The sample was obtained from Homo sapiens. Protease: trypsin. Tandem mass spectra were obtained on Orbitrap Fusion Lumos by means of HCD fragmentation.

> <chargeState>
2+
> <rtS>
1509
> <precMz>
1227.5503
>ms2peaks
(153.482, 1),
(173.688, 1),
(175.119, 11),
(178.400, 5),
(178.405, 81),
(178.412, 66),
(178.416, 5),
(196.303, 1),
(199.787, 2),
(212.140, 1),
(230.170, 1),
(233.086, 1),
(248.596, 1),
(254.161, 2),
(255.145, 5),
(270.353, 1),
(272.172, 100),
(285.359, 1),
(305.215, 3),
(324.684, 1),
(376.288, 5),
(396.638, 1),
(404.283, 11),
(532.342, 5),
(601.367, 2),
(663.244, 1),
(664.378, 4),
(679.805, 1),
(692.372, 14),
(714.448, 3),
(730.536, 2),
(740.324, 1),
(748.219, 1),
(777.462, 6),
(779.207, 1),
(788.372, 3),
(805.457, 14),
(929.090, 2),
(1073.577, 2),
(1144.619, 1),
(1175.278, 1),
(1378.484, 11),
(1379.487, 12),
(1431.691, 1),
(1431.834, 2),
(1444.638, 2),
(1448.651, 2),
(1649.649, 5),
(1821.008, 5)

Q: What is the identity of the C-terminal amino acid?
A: That is arginine (R).

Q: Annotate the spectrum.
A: 175.119 (y1+ +R); 272.172 (y2+ +P); 788.372 (y7+); 1649.649 (y15+); 404.283 (b1+ +(tmtpro)-V); 532.342 (b2+ +Q); 692.372 (b3+ +C(cam)); 805.457 (b4+ +I); 1073.577 (b7+ +PGN); 1144.619 (b8+ +A); 254.161 (y2-H2O+); 255.145 (y2-NH3+); 376.288 (a1+); 664.378 (a3+); 777.462 (a4+); 305.215 (intact tag)

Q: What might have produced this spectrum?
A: (tmtpro)-VQC(cam)IPGNASC(cam)C(cam)DC(cam)GLADPR
Confidence: 0.99

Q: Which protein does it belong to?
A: Arf-GAP with coiled-coil, ANK repeat and PH domain-containing protein 2 (ACAP2, Q15057), residues 405 to 423.

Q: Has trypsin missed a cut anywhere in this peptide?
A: None present.

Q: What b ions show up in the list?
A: b1, b2, b3, b4, b7 and b8.